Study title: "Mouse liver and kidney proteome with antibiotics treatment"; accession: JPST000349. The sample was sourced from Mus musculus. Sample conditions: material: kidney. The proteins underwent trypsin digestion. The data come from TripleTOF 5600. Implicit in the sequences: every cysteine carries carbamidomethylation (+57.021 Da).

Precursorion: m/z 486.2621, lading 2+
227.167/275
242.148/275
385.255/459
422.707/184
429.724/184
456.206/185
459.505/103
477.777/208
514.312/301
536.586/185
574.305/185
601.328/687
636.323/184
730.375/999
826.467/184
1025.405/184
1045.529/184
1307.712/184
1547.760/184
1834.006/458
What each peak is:
y3 385.26
y5 601.33
y6 730.38
y7++ 429.72
b2 242.15
Peptide call: LQESEPIR
Reliability: secure, 99%
Modifications: none; Calculated monoisotopic mass: 970.5084 Da; Precursor error: +1.3 ppm; Share of listed intensity explained: 45%; Bond coverage: 4 of 7; Organism: Mus musculus